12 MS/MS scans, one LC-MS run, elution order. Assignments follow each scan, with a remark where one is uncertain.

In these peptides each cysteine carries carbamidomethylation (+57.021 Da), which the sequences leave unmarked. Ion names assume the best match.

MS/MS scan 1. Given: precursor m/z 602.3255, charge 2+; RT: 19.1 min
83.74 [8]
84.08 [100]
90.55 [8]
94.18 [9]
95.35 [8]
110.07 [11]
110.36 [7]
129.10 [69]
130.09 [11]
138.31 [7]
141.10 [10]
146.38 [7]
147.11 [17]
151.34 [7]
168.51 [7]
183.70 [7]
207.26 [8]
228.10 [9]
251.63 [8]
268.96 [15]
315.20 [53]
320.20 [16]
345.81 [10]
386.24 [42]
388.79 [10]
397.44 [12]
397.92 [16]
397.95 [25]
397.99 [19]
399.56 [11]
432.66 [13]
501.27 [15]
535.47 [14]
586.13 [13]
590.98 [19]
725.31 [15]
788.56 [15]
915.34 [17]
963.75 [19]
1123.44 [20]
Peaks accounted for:
147.11  y1
315.20  y3
386.24  y4
501.27  y5
129.10  y1-H2O
130.09  y1-NH3
84.08  imm K-NH3
Plausible peptides:
1. KAATM[+15.9949]LADAPAK: probable
Monoisotopic mass: 1202.6329 Da; Precursor mass error: +2.9 ppm; Residues the ladder does not order: K1-A7, P10-A11

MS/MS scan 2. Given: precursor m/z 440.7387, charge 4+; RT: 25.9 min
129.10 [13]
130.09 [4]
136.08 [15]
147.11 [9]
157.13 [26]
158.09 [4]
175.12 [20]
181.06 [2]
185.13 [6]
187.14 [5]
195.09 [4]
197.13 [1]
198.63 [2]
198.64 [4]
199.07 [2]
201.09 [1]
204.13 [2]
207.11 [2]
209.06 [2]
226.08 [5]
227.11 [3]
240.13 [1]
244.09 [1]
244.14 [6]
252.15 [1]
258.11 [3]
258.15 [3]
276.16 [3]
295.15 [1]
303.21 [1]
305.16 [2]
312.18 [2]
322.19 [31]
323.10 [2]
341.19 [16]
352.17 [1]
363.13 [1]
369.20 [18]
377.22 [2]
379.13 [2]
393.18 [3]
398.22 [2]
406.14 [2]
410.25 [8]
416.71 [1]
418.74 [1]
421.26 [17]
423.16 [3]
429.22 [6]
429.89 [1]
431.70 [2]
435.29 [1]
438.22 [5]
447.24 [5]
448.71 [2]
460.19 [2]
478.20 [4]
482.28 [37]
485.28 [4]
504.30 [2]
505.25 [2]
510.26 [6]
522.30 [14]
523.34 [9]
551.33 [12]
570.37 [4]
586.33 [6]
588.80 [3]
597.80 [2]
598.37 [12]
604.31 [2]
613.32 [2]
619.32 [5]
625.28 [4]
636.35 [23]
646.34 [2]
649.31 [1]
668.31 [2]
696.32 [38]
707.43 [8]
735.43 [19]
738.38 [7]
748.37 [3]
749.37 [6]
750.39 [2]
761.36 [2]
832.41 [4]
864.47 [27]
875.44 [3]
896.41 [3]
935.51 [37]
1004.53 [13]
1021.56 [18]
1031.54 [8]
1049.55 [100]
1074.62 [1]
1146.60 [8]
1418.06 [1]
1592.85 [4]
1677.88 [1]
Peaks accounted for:
147.11  y1
204.13  y2
749.37  y7
896.41  y8
448.71  y8++
505.25  y9++
244.14  b2
341.19  b3
551.33  b5
130.09  y1-NH3
832.41  y8-CH4SO
416.71  y8-CH4SO++
750.39  y14-NH3++
227.11  b2-NH3
523.34  a5
Plausible peptides:
1. SRPPIVTIM[+15.9949]GHVDHGK: probable
Monoisotopic mass: 1758.9199 Da; Precursor mass error: +3.3 ppm; Protein match: Translation initiation factor IF-2 (infB, A0AAE6IRQ9); Residues the ladder does not order: S1-R2, P4-I5, V6-T7, G10-H14
Probably co-isolated: RVTQLHEANPMLGHR [z=4] - y1 175.12, y2 312.18, y3 369.20, y4 482.28, b4 485.28, b5 598.37, y5 613.32, b6 735.43, b7 864.47, b8 935.51, b9 1049.55, b10 1146.60

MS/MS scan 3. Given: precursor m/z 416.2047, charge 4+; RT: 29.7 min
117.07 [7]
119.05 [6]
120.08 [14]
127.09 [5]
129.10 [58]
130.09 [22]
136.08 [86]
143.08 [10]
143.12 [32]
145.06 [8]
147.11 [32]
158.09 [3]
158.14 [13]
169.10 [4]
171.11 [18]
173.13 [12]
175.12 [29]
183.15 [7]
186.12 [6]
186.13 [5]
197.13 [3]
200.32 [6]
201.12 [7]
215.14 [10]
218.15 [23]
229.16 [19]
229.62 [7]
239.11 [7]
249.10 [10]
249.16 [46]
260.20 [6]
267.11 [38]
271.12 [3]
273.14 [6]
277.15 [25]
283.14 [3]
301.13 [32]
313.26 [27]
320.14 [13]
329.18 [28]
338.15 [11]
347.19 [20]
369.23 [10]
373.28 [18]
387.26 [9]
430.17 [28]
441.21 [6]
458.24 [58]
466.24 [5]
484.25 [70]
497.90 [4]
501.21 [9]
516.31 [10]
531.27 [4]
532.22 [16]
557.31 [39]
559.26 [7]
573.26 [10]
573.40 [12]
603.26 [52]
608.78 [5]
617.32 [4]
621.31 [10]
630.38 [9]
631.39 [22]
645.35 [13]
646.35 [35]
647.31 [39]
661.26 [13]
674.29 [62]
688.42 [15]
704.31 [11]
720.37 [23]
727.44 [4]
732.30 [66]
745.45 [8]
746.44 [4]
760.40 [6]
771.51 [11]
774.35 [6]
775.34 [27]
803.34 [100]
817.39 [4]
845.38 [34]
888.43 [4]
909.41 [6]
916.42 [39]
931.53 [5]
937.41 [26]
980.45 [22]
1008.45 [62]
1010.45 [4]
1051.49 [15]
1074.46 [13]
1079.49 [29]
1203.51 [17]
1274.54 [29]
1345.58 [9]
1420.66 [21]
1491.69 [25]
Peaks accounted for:
147.11  y1
218.15  y2
347.19  y3
484.25  y4
647.31  y5
760.40  y6
1420.66  y11
1491.69  y12
497.90  y12+++
171.11  b2
129.10  y1-H2O
130.09  y1-NH3
201.12  y2-NH3
329.18  y3-H2O
466.24  y4-H2O
143.12  a2
320.14  int HEA-H2O
338.15  int HEA
430.17  int YHE
501.21  int YHEA
532.22  int MRED
136.08  imm Y
Plausible peptides:
1. VAAMREDELYHEAK: secure
Monoisotopic mass: 1660.7879 Da; Precursor mass error: +1.1 ppm; Protein match: Pyridoxal 5'-phosphate synthase subunit PdxS (pdxS, A0A0B7GZH6); Residues the ladder does not order: V1-A2, M4-E8

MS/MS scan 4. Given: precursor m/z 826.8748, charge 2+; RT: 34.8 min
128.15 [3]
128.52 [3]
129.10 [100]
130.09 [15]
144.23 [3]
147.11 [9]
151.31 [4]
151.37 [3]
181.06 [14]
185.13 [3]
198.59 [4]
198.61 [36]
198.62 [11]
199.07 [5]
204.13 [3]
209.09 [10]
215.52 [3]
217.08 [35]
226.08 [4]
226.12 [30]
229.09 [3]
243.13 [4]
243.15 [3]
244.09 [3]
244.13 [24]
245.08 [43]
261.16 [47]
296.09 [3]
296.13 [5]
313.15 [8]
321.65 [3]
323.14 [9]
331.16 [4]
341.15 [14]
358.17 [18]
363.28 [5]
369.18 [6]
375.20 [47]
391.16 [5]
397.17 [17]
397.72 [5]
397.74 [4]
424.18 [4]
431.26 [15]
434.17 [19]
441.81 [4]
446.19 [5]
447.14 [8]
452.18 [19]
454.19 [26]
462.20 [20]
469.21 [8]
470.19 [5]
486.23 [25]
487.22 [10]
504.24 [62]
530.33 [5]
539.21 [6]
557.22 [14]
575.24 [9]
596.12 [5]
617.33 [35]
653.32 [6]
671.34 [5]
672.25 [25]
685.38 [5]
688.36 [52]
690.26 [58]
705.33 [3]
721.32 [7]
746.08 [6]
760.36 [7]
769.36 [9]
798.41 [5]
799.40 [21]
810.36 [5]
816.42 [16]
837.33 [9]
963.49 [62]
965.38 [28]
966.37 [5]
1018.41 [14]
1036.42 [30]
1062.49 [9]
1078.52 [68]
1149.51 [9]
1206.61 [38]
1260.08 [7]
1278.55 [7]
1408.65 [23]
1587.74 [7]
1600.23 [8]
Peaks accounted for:
147.11  y1
261.16  y2
375.20  y3
504.24  y4
617.33  y5
688.36  y6
816.42  y7
963.49  y8
1078.52  y9
1206.61  y10
769.36  y13++
245.08  b2
447.14  b4
575.24  b5
690.26  b6
837.33  b7
965.38  b8
1036.42  b9
1149.51  b10
1278.55  b11
129.10  y1-H2O
130.09  y1-NH3
243.15  y2-H2O
244.13  y2-NH3
358.17  y3-NH3
486.23  y4-H2O
487.22  y4-NH3
671.34  y6-NH3
798.41  y7-H2O
799.40  y7-NH3
760.36  y13-H2O++
557.22  b5-H2O
672.25  b6-H2O
1018.41  b9-H2O
217.08  a2
185.13  int AI
226.08  int EN-H2O
229.09  int NN
243.13  int IE
244.09  int EN
313.15  int SDK-H2O
331.16  int SDK
391.16  int DFQ
446.19  int SDKD
462.20  int DFQA
Plausible peptides:
1. DESDKDFQAIENNK: secure
Monoisotopic mass: 1651.7326 Da; Precursor mass error: +1.5 ppm; Protein match: Uncharacterized protein (FUT82_10830, A0A0B7GVH1); Residues the ladder does not order: S3-D4

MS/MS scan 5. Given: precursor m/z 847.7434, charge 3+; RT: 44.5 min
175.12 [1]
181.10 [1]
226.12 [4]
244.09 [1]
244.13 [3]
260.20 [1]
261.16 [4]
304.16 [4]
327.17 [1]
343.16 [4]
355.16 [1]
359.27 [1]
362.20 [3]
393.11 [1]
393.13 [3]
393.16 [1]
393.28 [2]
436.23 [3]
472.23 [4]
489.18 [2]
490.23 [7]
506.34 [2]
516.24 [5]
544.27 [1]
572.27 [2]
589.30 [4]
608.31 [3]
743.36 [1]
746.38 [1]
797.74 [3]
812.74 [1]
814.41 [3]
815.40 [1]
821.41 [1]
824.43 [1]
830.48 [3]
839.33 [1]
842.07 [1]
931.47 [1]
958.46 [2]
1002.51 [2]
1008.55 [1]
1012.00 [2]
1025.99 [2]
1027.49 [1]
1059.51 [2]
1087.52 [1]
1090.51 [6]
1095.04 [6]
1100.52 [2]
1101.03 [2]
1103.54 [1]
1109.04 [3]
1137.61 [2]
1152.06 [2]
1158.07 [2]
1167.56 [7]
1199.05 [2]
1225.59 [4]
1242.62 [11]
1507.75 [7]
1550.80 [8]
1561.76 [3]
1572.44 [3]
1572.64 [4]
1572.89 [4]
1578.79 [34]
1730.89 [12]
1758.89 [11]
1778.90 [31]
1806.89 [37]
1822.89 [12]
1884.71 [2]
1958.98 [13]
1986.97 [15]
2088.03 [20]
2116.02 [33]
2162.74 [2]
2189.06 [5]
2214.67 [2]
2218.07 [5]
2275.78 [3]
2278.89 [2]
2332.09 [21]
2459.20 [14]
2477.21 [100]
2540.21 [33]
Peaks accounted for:
261.16  y2
362.20  y3
472.23  b4
958.46  b9
1242.62  b12
1507.75  b15
1578.79  b16
1822.89  b18
1025.99  b20++
1090.51  b21++
244.13  y2-NH3
1225.59  b12-NH3
1561.76  b16-NH3
1758.89  b18-CH4SO
1986.97  b20-CH4SO
2116.02  b21-CH4SO
1550.80  a16
842.07  p-NH3+++
Plausible peptides:
1. [-17.0265]-QGFRPQGGFAGRPPAAPM[+15.9949]PMETNK: favoured
2. [-17.0265]-QGFRPQGGFAGRPPAAPMPM[+15.9949]ETNK: outside chance
The doubt is over which residue is modified.
Protein match: Translation initiation factor IF-2 (infB, A0AAE6IRQ9)

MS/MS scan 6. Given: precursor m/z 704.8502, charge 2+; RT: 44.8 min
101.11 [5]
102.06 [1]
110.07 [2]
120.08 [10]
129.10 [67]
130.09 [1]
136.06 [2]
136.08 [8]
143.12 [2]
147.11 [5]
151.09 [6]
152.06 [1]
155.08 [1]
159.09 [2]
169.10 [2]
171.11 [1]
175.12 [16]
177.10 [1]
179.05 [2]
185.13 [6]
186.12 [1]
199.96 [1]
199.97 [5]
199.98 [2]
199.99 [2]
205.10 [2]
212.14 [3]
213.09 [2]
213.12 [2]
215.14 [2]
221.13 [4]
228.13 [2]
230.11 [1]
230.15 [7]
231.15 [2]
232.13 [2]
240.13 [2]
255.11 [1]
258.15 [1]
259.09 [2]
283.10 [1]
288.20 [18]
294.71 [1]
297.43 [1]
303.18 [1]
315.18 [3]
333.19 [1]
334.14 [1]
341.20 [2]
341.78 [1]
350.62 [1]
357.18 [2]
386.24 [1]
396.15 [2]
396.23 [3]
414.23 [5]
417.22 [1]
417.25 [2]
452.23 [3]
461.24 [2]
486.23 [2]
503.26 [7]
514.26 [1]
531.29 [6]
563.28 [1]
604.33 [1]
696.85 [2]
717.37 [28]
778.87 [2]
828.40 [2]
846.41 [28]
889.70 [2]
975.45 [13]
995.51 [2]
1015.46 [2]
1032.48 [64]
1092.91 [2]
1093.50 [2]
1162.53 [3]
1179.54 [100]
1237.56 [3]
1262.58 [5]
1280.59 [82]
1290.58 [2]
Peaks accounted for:
175.12  y1
288.20  y2
417.25  y3
531.29  y4
717.37  y5
846.41  y6
975.45  y7
1032.48  y8
1179.54  y9
1280.59  y10
230.15  b2
563.28  b5
514.26  y4-NH3
828.40  y6-H2O
1162.53  y9-NH3
1262.58  y10-H2O
212.14  b2-H2O
213.12  b2-NH3
417.22  b4-NH3
101.11  a1
177.10  int FG-CO
205.10  int FG
259.09  int EE
334.14  int FGE
357.18  int NEL
102.06  imm E
120.08  imm F
159.09  imm W
Plausible peptides:
1. KTFGEEWNELR: secure
Monoisotopic mass: 1407.6783 Da; Precursor mass error: +5.4 ppm; Protein match: Uncharacterized protein (FUT82_10905, A0A0B7GVF9); Residues the ladder does not order: none

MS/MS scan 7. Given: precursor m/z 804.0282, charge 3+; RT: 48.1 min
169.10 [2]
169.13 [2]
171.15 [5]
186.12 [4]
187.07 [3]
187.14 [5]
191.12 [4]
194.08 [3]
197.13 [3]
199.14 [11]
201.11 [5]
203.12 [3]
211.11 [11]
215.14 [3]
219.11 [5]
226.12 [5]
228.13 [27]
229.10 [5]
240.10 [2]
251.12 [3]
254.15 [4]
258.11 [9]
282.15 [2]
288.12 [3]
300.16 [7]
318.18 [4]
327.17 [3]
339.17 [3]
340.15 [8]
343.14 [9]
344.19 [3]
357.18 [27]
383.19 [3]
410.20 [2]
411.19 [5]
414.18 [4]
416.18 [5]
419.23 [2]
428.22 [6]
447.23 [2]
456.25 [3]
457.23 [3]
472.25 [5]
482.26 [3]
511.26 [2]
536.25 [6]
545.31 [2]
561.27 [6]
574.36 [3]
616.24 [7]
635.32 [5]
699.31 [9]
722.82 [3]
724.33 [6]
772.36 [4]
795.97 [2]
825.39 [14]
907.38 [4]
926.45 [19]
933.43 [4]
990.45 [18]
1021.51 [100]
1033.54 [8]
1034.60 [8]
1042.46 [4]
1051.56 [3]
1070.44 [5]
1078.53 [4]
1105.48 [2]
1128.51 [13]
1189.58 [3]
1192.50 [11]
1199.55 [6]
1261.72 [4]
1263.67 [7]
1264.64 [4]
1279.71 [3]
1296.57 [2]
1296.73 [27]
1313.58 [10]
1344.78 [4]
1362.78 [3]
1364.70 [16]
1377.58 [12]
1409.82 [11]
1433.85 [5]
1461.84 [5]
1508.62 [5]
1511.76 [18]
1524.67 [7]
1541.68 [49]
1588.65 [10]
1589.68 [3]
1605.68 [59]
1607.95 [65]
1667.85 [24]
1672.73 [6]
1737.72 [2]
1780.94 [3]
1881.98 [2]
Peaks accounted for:
536.25  y5
699.31  y6
933.43  y8
990.45  y9
1105.48  y10
1192.50  y11
1377.58  y13
1508.62  y14
1605.68  y15
228.13  b2
357.18  b3
456.25  b4
344.19  y3-CH4SO
472.25  y5-CH4SO
635.32  y6-CH4SO
926.45  y9-CH4SO
1128.51  y11-CH4SO
1199.55  y12-CH4SO
1313.58  y13-CH4SO
1541.68  y15-CH4SO
1588.65  y15-NH3
211.11  b2-NH3
339.17  b3-H2O
340.15  b3-NH3
282.15  int EVA-H2O
300.16  int EVA
318.18  int VAF
343.14  int PMN
414.18  int PMNA
428.22  int QEVA
447.23  int EVAF
616.24  int PMNASD
Plausible peptides:
1. VQEVAFMPMNASDGPHYGANM[+15.9949]K: secure
Monoisotopic mass: 2409.0552 Da; Precursor mass error: +3.1 ppm; Protein match: 34 kDa membrane antigen (tpd, A0A0B7H054); Residues the ladder does not order: V1-Q2, A5-M7, N10-A11, P15-H16, G18-K22
Probably co-isolated: VVLPGIRPSDLNTVK [z=2] - b2 199.14, y5 574.36, b10 1034.60, b12 1261.72, y12 1296.73, y13 1409.82, b14 1461.84

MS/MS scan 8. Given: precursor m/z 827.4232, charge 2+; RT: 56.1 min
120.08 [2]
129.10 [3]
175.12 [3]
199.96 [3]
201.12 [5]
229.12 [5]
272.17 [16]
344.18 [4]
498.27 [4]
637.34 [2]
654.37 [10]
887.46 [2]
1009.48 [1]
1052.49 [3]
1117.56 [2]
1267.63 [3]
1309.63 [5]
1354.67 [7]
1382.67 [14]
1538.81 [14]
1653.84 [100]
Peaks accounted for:
175.12  y1
272.17  y2
498.27  y4
654.37  y5
1538.81  y13
229.12  b2
1382.67  b12
637.34  y5-NH3
1052.49  y8-NH3
1309.63  y11-NH3
201.12  a2
1354.67  a12
1653.84  p
Plausible peptides:
1. DLVGSIWNDRPEPR: probable
Monoisotopic mass: 1652.8271 Da; Precursor mass error: +2.9 ppm; Protein match: Aminopeptidase P family protein (FUT82_13130, A0A0B7GR24); Residues the ladder does not order: V3-D9, P11-E12

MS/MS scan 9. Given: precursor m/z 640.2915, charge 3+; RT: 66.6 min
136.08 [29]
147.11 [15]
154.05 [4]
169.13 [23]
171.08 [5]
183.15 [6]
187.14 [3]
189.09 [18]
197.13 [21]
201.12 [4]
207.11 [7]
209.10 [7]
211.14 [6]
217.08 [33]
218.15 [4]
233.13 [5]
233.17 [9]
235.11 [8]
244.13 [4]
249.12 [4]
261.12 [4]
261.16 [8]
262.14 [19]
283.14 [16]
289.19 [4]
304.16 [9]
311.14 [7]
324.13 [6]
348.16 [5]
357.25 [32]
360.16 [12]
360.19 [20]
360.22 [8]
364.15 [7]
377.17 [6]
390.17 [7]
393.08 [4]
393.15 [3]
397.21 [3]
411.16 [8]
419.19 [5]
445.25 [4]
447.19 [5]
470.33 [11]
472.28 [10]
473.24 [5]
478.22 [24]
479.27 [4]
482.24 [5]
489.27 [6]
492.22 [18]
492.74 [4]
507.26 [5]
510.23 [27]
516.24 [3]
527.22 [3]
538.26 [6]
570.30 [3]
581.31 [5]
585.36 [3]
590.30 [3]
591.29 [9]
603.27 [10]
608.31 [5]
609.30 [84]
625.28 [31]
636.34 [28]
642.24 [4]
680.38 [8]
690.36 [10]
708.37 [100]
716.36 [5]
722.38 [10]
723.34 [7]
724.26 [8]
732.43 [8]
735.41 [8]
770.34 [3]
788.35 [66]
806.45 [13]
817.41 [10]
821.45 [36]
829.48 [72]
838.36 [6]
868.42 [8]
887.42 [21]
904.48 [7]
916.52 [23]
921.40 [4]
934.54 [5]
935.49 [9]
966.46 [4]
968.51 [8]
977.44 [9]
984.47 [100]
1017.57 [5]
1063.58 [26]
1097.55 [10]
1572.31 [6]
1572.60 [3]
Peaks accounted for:
147.11  y1
218.15  y2
289.19  y3
360.22  y4
489.27  y5
636.34  y6
735.41  y7
806.45  y8
935.49  y9
724.26  b6
201.12  y2-NH3
136.08  imm Y
Plausible peptides:
1. EGVDCYPYEAVFEAAAK: probable
Monoisotopic mass: 1917.8455 Da; Precursor mass error: +3.7 ppm; Protein match: Aminopeptidase P family protein (FUT82_13130, A0A0B7GR24); Residues the ladder does not order: E1-Y6, P7-Y8
Probably co-isolated: AHDSVVVLLPVYFTDDK [z=3] - b2 209.10, y2 262.14, b3 324.13, y3 377.17, b4 411.16, y4 478.22, b5 510.23, b6 609.30, y5 625.28, b7 708.37, y6 788.35, b8 821.45, y7 887.42, b9 934.54, y8 984.47, y9 1097.55

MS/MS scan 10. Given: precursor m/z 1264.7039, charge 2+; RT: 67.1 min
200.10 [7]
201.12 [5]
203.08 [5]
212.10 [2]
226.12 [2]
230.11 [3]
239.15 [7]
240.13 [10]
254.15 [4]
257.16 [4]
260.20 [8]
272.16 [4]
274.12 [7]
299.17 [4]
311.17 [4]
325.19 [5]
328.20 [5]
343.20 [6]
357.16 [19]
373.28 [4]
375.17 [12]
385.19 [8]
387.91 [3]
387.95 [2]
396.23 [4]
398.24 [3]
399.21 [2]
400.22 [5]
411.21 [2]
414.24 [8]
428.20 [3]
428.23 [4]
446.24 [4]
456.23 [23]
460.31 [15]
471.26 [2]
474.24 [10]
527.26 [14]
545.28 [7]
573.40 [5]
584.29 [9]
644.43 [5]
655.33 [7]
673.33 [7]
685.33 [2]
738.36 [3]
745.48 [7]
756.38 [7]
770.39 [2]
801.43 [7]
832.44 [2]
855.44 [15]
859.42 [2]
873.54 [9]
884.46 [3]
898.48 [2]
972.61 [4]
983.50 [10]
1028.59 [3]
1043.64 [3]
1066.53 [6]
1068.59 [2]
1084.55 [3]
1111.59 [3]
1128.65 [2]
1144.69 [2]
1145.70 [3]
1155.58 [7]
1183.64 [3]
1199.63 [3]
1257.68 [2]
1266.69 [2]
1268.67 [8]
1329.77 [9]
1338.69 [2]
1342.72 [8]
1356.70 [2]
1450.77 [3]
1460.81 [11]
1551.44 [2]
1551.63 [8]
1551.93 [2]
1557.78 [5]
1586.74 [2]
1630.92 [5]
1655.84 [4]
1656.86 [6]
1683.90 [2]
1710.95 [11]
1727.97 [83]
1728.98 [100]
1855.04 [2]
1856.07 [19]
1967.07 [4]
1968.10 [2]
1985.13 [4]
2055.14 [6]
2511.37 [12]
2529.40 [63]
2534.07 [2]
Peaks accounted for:
260.20  y2
373.28  y3
460.31  y4
573.40  y5
644.43  y6
745.48  y7
873.54  y8
972.61  y9
1043.64  y10
1144.69  y11
1329.77  y13
1460.81  y14
1630.92  y16
1727.97  y17
1856.07  y18
203.08  b2
274.12  b3
375.17  b4
474.24  b5
545.28  b6
673.33  b7
801.43  b8
898.48  b9
1068.59  b11
1199.63  b12
1710.95  y17-NH3
357.16  b4-H2O
456.23  b5-H2O
527.26  b6-H2O
655.33  b7-H2O
770.39  b16-NH3++
446.24  a5
200.10  int AQ
201.12  int TV
212.10  int QT-H2O
230.11  int QT
254.15  int ATV-H2O
257.16  int QK
272.16  int ATV
299.17  int VAQ
328.20  int AQK
343.20  int AATV
399.21  int PGLM
400.22  int TVAQ
414.24  int QTAI
584.29  int PGLMGQ
1145.70  y11 M+1
1728.98  y17 M+1
Plausible peptides:
1. MAATVAQKPGLMGQTAVQTAISILK: secure
Monoisotopic mass: 2527.3866 Da; Precursor mass error: +2.6 ppm; Residues the ladder does not order: M1-A2, G10-L11, G13-Q14, L24-K25

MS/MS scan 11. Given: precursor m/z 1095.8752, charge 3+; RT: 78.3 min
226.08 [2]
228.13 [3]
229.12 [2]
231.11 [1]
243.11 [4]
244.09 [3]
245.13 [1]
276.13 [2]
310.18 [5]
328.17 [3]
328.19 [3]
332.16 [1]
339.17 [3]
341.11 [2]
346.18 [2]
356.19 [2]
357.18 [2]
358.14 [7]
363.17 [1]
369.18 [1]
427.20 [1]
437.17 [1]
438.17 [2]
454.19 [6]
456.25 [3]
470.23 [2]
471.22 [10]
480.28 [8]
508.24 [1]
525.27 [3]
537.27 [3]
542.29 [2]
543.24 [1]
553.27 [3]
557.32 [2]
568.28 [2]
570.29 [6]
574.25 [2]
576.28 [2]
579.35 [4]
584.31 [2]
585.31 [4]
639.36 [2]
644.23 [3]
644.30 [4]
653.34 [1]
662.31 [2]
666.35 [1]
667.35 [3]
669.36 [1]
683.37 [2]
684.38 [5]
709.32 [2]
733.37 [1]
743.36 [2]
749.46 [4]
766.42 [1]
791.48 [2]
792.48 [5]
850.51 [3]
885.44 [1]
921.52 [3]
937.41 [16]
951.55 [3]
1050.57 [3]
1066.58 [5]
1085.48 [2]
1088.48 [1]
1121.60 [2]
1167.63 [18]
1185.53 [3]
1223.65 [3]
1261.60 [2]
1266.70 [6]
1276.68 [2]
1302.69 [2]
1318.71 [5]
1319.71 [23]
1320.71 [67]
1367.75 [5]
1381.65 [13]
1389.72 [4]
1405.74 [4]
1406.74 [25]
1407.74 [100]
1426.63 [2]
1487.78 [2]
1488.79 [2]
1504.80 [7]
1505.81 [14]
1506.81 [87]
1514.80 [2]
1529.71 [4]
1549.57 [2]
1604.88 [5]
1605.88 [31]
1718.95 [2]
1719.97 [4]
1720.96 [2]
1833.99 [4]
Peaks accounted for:
310.18  y2
480.28  y4
579.35  y5
749.46  y7
850.51  y8
951.55  y9
1066.58  y10
1167.63  y11
1266.70  y12
1367.75  y13
684.38  y13++
1514.80  y14
662.31  b7
1426.63  b14
357.18  b4-H2O
543.24  b6-H2O
743.36  b8-H2O
Plausible peptides:
1. SSVTGETVQSATDYPFTFTVTDTTGLVGIYK: probable
Monoisotopic mass: 3284.5976 Da; Precursor mass error: +1.9 ppm; Residues the ladder does not order: S1-T7, V8-Y14, P15-T17, G25-L26, G28-I29, Y30-K31

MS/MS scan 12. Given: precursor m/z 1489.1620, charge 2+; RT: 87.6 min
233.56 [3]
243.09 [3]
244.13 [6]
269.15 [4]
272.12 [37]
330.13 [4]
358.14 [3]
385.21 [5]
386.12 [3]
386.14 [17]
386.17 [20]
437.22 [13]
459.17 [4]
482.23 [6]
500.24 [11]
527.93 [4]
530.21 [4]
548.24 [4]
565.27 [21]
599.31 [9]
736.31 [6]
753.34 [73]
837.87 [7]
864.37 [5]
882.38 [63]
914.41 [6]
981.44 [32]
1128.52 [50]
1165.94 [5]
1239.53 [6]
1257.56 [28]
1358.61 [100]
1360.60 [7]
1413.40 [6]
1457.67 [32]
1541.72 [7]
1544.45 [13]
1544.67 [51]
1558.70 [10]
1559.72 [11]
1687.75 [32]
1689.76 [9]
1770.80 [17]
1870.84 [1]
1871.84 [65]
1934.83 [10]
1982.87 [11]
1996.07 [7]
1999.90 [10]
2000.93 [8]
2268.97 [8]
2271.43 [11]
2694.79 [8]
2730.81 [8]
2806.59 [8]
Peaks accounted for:
437.22  y3
565.27  y4
753.34  y6
882.38  y7
981.44  y8
1128.52  y9
1257.56  y10
1358.61  y11
1457.67  y12
1558.70  y13
1687.75  y14
1239.53  y21++
272.12  b3
385.21  b4
500.24  b5
599.31  b6
914.41  b9
548.24  y4-NH3
736.31  y6-NH3
864.37  y7-H2O
1541.72  y13-NH3
1770.80  y15-CH4SO
1871.84  y16-CH4SO
482.23  b5-H2O
244.13  a3
330.13  int DVD
459.17  int DVDE
Plausible peptides:
1. DGVIDVDEAQTM[+15.9949]ETVTEFVEGMQFDR: secure
Monoisotopic mass: 2976.3005 Da; Precursor mass error: +3.0 ppm; Protein match: Chaperonin GroEL (groL, A0A0B7GQ81); Residues the ladder does not order: D1-V3, D7-A9, Q10-M12, G21-M22, F24-R26

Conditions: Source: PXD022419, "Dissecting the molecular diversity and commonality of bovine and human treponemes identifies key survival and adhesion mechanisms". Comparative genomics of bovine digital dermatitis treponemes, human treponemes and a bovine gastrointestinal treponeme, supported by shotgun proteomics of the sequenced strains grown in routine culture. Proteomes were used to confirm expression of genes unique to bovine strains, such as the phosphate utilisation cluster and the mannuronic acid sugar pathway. Experimental condition: organism: Treponema phagedenis; material: cell pellet. Peptides were generated by digestion with trypsin. Mass spectrometer used: Q Exactive.